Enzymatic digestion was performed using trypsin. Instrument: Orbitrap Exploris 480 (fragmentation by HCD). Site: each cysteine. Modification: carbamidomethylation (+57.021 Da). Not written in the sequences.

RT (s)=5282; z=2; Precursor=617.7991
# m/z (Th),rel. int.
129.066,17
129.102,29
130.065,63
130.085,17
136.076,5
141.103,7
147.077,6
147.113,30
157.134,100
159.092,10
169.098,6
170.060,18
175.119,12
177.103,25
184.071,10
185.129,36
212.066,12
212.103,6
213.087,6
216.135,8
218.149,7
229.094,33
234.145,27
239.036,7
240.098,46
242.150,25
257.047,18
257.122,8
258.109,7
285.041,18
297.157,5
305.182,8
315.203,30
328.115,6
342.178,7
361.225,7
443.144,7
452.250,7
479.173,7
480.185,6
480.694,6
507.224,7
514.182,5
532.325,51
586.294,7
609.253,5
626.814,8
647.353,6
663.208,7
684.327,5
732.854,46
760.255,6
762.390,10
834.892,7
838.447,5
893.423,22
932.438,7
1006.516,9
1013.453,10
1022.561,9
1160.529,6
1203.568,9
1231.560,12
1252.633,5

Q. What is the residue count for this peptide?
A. 10 residues in total.

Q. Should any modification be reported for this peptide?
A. None.

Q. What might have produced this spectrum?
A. NNIMDDPFIR - very strong

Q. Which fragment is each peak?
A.
175.119 y1
212.066 b2-NH3
229.094 b2
342.178 b3
532.325 y4
647.353 y5
893.423 y7
Likely co-fragmented peptide: AIGFPDDDAIRTEFASK (3+, m/z 618.31): y1 147.113, b2 185.129, y2 234.145, b3 242.150, y3 305.182, y4 452.250, y7 838.447, y9 1022.561